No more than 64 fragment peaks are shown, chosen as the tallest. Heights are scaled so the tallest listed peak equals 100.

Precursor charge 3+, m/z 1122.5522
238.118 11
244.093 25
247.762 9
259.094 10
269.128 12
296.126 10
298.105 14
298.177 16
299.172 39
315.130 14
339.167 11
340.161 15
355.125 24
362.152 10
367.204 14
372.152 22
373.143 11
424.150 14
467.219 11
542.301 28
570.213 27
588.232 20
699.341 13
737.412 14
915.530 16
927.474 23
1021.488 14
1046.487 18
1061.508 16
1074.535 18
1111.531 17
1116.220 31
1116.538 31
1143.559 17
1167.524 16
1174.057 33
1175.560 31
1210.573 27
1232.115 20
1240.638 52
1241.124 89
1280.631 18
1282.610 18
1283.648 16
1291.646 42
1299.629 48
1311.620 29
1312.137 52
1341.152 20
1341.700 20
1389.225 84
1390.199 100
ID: QDAGSEPVTPASLAALQ(deam)SDVQPVGHDYVEEVR (very weak, 30%); or QDAGSEPVTPASLAALQSDVQ(deam)PVGHDYVEEVR (very weak, 30%); or QDAGSEPVTPASLAALQSDVQPVGHDYVEEVR via the M+1 peak (very weak, 25%)
Identified fragments (best match): 244.093 (b2) | 298.105 (b3-NH3) | 298.177 (internal PVT) | 315.130 (b3) | 355.125 (b4-NH3) | 372.152 (b4) | 570.213 (b6-H2O) | 588.232 (b6) | 1021.488 (y18^2) | 1046.487 (y8) | 1116.538 (prec-H2O^3) | 1232.115 (y23-H2O^2) | 1241.124 (y23^2) | 1282.610 (y11-NH3) | 1291.646 (y24^2) | 1299.629 (y11) | 1341.152 (y25^2)

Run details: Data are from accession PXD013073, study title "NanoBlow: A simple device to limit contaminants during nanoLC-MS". The sample was taken from Mus musculus. Conditions of this sample: material: brain tryptic digest; dose: 100 ng peptide injected. The protein sample was treated with trypsin for digestion. MS/MS on Q Exactive, fragmentation by HCD.